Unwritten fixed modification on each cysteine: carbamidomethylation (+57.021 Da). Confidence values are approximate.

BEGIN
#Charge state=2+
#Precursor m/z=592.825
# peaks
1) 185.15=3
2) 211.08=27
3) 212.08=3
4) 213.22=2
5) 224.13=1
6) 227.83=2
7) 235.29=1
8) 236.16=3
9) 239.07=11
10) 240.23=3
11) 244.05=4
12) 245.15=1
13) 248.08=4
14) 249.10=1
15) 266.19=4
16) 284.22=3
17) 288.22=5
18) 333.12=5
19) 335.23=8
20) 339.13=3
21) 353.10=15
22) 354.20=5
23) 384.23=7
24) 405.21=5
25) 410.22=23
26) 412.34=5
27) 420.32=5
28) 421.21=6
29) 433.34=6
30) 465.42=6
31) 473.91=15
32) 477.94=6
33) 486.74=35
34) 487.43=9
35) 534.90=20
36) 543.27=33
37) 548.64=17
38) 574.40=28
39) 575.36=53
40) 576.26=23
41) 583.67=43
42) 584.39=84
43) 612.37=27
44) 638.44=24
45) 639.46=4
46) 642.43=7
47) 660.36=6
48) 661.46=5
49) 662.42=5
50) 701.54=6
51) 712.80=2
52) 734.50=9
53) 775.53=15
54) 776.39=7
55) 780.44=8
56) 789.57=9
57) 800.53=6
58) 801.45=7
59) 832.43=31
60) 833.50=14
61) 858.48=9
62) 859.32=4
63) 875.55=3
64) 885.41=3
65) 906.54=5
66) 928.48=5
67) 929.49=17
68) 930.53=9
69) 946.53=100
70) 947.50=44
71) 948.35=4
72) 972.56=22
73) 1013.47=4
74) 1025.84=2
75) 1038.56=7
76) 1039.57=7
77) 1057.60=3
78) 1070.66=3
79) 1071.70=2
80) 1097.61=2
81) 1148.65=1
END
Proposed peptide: [+26.0157]-VLNGYSLQHK (low)
Fragment annotation:
- 211.08: a2
- 239.07: b2
- 266.19: y2-H2O
- 284.22: y2
- 335.23: b3-H2O
- 353.10: b3
- 410.22: b4
- 412.34: y3
- 473.91: y8^2
- 583.67: parent-H2O^2
- 612.37: y5
- 642.43: b6-H2O
- 660.36: b6
- 775.53: y6
- 776.39: y6 13C
- 832.43: y7
- 833.50: y7 13C
- 928.48: y8-H2O
- 929.49: y8-NH3
- 930.53: y8-NH3 13C
- 946.53: y8
- 947.50: y8 13C
- 1038.56: b9

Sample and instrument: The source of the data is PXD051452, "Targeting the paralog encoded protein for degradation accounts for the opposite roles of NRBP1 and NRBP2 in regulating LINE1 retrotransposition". Organism(s): Homo sapiens. Digestion protease: trypsin. Fragments were measured at unit resolution, so match them within 0.5 m/z.